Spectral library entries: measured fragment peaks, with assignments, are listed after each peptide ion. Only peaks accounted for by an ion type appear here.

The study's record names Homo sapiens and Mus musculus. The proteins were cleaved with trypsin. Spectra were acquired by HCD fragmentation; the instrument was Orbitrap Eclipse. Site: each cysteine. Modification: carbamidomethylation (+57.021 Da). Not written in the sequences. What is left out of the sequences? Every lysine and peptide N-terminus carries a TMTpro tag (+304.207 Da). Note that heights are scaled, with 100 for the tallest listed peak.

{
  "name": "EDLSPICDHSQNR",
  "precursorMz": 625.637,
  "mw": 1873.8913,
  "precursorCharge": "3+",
  "msms": [[175.119,11,"y1"],[183.149,18,"int PI-CO"],[185.092,3,"int SP"],[211.144,5,"int PI"],[216.098,3,"int SQ"],[225.098,6,"int HS"],[253.093,4,"int DH"],[272.135,5,"y2-NH3"],[289.162,5,"y2"],[305.214,5,"intact tag"],[312.154,3,"y5-H2O++"],[321.159,7,"y5++"],[400.194,3,"y3-NH3"],[406.262,3,"a1"],[413.124,5,"int CDH"],[417.220,8,"y3"],[434.257,16,"b1"],[449.683,3,"y7-H2O++"],[450.174,3,"y7-NH3++"],[458.688,8,"y7++"],[486.201,4,"int PICD"],[487.226,4,"y4-NH3"],[500.156,3,"int CDHS"],[504.253,35,"y4"],[515.230,4,"y8++"],[549.284,100,"b2"],[563.757,7,"y9++"],[607.270,2,"y10++"],[623.260,2,"int PICDH"],[623.301,5,"y5-H2O"],[634.373,6,"a3"],[641.311,78,"y5"],[662.368,43,"b3"],[721.405,12,"a4"],[731.389,51,"b4-H2O"],[739.312,3,"y6-NH3"],[749.399,68,"b4"],[756.338,21,"y6"],[898.358,8,"y7-H2O"],[899.342,9,"y7-NH3"],[916.368,61,"y7"],[959.536,4,"b6"],[1029.452,18,"y8"],[1108.495,4,"y9-H2O"],[1109.481,5,"y9-NH3"],[1126.504,33,"y9"],[1213.536,9,"y10"],[1234.592,4,"b8"],[1326.620,2,"y11"],[1441.646,3,"y12"]]
}
Confidence: very strong

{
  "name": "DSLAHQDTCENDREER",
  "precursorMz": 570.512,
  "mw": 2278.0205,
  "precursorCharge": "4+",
  "msms": [[158.092,8,"y1-NH3"],[175.119,55,"y1"],[181.109,9,"int AH-CO"],[209.103,21,"int AH"],[244.093,5,"int QD"],[262.086,6,"int TC"],[266.125,13,"int HQ"],[286.151,8,"y2-H2O"],[295.157,31,"y4++"],[304.162,49,"y2"],[381.152,6,"int HQD"],[409.692,15,"y6++"],[414.731,6,"b5++"],[415.194,12,"y3-H2O"],[420.242,46,"b1"],[433.205,21,"y3"],[479.279,16,"a2"],[489.264,13,"b2-H2O"],[507.274,95,"b2"],[530.219,15,"y12+++"],[536.273,10,"b7++"],[554.229,7,"y8++"],[572.279,14,"y4-NH3"],[589.306,14,"y4"],[592.363,38,"a3"],[596.242,5,"y9-NH3++"],[602.347,12,"b3-H2O"],[604.752,57,"y9++"],[620.358,97,"b3"],[653.755,8,"y10-NH3++"],[662.266,39,"y10++"],[663.400,18,"a4"],[687.306,8,"y5-NH3"],[691.395,100,"b4"],[717.289,15,"y11-H2O++"],[717.783,42,"y11-NH3++"],[726.295,41,"y11++"],[786.315,7,"y12-NH3++"],[794.824,23,"y12++"],[801.349,16,"y6-NH3"],[830.342,17,"y13++"],[930.393,18,"y15++"],[1090.421,10,"y8-NH3"],[1191.470,8,"y9-NH3"],[1306.495,5,"y10-NH3"]]
}
Confidence: very strong

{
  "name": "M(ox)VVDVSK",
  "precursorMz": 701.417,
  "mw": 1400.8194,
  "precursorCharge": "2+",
  "msms": [[305.214,55,"intact tag"],[433.309,43,"y1-H2O"],[451.320,74,"y1"],[452.250,31,"b1"],[487.320,35,"b2-CH4SO"],[523.323,7,"a2"],[538.352,42,"y2"],[551.318,11,"b2"],[586.388,23,"b3-CH4SO"],[637.420,43,"y3"],[650.386,7,"b3"],[669.417,100,"prec-CH4SO++"],[752.447,28,"y4"],[765.414,18,"b4"],[800.483,31,"b5-CH4SO"],[833.503,6,"y5-H2O"],[851.515,21,"y5"],[864.481,7,"b5"],[887.515,18,"b6-CH4SO"],[950.582,22,"y6"]]
}
Confidence: very strong

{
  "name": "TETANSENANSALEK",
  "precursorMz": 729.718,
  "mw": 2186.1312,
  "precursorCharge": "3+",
  "msms": [[158.092,7,"int AN-CO"],[184.071,9,"int NS-H2O"],[186.087,21,"int AN"],[199.071,10,"int SE-H2O"],[202.082,20,"int NS"],[217.082,10,"int SE"],[255.109,13,"int ANS-H2O"],[273.119,11,"int ANS"],[305.214,20,"intact tag"],[313.114,7,"int NSE-H2O"],[331.125,11,"int NSE"],[406.262,17,"b1"],[451.320,94,"y1"],[535.305,43,"b2"],[562.352,18,"y2-H2O"],[580.362,100,"y2"],[608.357,7,"a3"],[618.341,23,"b3-H2O"],[636.352,66,"b3"],[679.394,13,"a4"],[689.379,18,"b4-H2O"],[693.446,68,"y3"],[707.389,96,"b4"],[764.483,29,"y4"],[793.437,11,"a5"],[821.432,76,"b5"],[851.514,21,"y5"],[880.468,7,"a6"],[890.453,19,"b6-H2O"],[908.463,30,"b6"],[948.531,6,"y6-NH3"],[965.557,13,"y6"],[1009.510,9,"a7"],[1019.495,11,"b7-H2O"],[1020.481,9,"b7-NH3"],[1037.506,35,"b7"],[1151.549,23,"b8"],[1222.585,10,"b9"]]
}
Confidence: very strong